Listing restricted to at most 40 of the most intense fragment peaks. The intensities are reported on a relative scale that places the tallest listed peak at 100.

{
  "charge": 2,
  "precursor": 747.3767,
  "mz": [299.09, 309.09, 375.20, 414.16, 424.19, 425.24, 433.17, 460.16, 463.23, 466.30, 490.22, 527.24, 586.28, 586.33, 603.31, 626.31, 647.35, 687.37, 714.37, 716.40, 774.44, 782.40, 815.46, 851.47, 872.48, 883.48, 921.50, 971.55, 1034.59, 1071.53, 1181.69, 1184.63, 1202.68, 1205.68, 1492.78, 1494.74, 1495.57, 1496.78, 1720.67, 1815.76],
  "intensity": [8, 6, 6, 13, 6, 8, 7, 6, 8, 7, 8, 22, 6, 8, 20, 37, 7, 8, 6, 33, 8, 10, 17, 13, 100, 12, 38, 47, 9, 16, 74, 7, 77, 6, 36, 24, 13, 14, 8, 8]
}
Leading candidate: MC[+57.0215]PAIFAQEVSLK, probability 0.90
PTMs: carbamidomethylation on C2 | Mass error: -2.0 ppm | Bond coverage: 4 of 12 | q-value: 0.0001 | Species: Homo sapiens | Order taken from the database: M1-C2, P3-A4, A7-K13
Fragment ions:
774.44,y7
921.50,y8
1034.59,y9
1202.68,y11
460.16,b4

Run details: The sample analysed here came from Homo sapiens. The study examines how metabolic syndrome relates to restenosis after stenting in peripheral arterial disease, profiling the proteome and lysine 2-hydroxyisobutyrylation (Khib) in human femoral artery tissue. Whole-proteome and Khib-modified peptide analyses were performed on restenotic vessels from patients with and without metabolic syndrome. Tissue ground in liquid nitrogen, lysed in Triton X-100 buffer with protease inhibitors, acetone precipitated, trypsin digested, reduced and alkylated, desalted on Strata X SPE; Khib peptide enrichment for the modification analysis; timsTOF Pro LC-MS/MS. Digestion was done with trypsin. Instrument | timsTOF Pro. Where isotope peaks gave a fragment's charge, it was converted to its singly charged m/z.